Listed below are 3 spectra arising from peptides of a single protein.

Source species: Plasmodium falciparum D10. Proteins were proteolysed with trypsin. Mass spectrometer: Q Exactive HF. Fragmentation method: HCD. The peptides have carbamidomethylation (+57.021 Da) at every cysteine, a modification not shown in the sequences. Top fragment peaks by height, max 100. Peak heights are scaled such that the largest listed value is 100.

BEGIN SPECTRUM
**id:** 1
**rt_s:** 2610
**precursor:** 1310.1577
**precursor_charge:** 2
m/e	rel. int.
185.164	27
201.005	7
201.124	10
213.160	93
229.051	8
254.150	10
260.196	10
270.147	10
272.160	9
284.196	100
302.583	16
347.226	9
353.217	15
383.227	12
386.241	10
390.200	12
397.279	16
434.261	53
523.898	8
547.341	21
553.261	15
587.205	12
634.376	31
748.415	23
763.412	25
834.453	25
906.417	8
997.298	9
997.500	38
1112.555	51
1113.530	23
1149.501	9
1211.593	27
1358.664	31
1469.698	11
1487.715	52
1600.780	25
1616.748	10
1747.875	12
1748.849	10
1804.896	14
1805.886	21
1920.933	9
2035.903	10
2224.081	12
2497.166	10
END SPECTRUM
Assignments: 260.196 y2; 347.226 y3; 434.261 y4; 547.341 y5; 634.376 y6; 763.412 y7; 834.453 y8; 1112.555 y10; 1211.593 y11; 1358.664 y12; 1487.715 y13; 1600.780 y14; 1747.875 y15; 1804.896 y16; 213.160 b2; 284.196 b3; 397.279 b4; 1469.698 y13-H2O; 185.164 a2; 201.124 internal-LS; 254.150 internal-ALS-H2O; 272.160 internal-ALS; 390.200 internal-FIE; 1805.886 y16 isotope
Top candidate: VLALSTDDGFIEFVDYAESISSIK (prob. 99%)

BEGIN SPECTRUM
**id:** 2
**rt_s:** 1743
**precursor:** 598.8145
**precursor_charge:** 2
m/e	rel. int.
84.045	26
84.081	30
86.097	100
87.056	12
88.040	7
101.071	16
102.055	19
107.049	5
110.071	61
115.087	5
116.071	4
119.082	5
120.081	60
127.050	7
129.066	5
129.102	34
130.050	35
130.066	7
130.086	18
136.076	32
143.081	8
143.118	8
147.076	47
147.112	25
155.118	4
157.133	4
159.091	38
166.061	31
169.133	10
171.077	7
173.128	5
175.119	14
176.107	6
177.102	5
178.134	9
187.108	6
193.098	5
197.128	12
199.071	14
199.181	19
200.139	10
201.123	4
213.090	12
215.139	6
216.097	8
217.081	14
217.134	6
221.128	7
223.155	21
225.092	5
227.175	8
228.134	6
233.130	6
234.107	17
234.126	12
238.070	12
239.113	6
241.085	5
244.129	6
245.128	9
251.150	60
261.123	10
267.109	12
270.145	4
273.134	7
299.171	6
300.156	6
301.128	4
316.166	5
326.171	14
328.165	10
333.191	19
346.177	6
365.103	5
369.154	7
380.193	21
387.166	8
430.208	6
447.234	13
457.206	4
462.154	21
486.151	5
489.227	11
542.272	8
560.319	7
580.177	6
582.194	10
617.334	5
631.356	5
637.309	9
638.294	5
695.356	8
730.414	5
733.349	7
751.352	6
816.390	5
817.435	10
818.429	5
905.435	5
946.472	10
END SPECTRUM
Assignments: 147.112 y1; 333.191 y2; 447.234 y3; 560.319 y4; 631.356 y5; 817.435 y6; 946.472 y7; 542.272 y8++; 251.150 b2; 380.193 b3; 637.309 b5; 129.102 y1-H2O; 130.086 y1-NH3; 316.166 y2-NH3; 430.208 y3-NH3; 223.155 a2; 299.171 internal-ALN; 369.154 internal-EWA-H2O; 387.166 internal-EWA; 84.045 imm E-H2O; 84.081 imm K-NH3; 86.097 imm L/I; 87.056 imm N; 102.055 imm E; 110.071 imm H; 159.091 imm W
Top candidate: LHEWALNWK (prob. 99%)

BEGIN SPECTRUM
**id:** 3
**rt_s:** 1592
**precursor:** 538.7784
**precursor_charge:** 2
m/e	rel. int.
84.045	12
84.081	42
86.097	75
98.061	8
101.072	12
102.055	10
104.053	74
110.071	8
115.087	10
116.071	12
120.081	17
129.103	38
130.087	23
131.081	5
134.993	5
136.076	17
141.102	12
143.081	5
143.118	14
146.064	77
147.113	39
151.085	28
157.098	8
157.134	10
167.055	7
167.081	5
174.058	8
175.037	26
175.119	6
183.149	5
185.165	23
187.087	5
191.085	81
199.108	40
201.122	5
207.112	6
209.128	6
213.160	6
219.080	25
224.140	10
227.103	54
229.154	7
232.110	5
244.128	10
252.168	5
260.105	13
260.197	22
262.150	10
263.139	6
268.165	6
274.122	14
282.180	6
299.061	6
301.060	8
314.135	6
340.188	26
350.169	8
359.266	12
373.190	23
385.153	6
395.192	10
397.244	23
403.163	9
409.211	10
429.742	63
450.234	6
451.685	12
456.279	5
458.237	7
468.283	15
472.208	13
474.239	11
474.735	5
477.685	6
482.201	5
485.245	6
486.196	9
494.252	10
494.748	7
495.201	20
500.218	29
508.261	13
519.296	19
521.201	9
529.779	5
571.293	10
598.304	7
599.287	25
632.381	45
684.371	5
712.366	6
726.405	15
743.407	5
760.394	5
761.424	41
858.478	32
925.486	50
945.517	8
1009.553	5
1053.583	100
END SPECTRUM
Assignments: 147.113 y1; 260.197 y2; 359.266 y3; 519.296 y4; 632.381 y5; 761.424 y6; 858.478 y7; 429.742 y7++; 945.517 y8; 219.080 b2; 129.103 y1-H2O; 130.087 y1-NH3; 743.407 y6-H2O; 191.085 a2; 529.779 p-H2O++; 314.135 internal-SPE; 340.188 internal-PEL; 373.190 internal-LCV; 385.153 internal-ELC-H2O; 403.163 internal-ELC; 500.218 internal-PELC; 599.287 internal-PELCV; 712.366 internal-PELCVL; 84.045 imm E-H2O; 84.081 imm K-NH3; 86.097 imm L/I; 102.055 imm E; 104.053 imm M
Top candidate: MSPELCVLK (prob. 99%)

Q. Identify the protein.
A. phosphatidylinositol 3-kinase (PF3D7_0515300, Q8I3V5).